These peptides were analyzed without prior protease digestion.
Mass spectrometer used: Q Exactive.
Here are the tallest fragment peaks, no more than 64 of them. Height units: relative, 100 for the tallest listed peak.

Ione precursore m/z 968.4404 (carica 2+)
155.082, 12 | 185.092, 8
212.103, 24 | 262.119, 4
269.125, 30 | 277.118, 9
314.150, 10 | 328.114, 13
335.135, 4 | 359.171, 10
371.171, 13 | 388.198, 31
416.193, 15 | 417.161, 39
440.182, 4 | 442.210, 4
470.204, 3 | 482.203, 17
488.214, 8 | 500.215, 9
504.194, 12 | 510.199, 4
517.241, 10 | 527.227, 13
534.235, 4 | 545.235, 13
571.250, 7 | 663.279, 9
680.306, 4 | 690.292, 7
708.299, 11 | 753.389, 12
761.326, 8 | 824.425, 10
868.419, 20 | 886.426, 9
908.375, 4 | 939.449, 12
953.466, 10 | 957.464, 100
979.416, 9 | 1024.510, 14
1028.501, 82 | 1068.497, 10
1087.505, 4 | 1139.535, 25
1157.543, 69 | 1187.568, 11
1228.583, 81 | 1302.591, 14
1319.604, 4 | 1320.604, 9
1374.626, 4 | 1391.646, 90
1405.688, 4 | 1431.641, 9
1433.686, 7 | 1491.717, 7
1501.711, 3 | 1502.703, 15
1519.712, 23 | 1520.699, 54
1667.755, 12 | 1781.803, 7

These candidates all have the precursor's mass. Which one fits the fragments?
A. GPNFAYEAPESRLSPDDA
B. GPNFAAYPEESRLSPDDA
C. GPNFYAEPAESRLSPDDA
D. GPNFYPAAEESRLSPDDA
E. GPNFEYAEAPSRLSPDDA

The answer is GPNFEYAEAPSRLSPDDA, option E. The b and y ion matches total 11 for A, 10 for B, 11 for C, 10 for D and 19 for E.

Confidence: 99%
Identified fragments: [(417.161, "y4"), (504.194, "y5"), (957.464, "y9"), (1028.501, "y10"), (1157.543, "y11"), (1228.583, "y12"), (1391.646, "y13"), (1520.699, "y14"), (1667.755, "y15"), (1781.803, "y16"), (155.082, "b2"), (269.125, "b3"), (416.193, "b4"), (545.235, "b5"), (708.299, "b6"), (908.375, "b8"), (979.416, "b9"), (1319.604, "b12"), (1519.712, "b14"), (939.449, "y9-H2O"), (1139.535, "y11-H2O"), (1374.626, "y13-NH3"), (527.227, "b5-H2O"), (690.292, "b6-H2O"), (761.326, "b7-H2O"), (1501.711, "b14-H2O"), (1502.703, "b14-NH3"), (388.198, "a4"), (517.241, "a5"), (680.306, "a6"), (1491.717, "a14"), (185.092, "int(PS)"), (212.103, "int(PN)"), (262.119, "int(NF)"), (277.118, "int(FE)"), (328.114, "int(PDD)"), (359.171, "int(PNF)"), (440.182, "int(FEY)"), (488.214, "int(PNFE)")]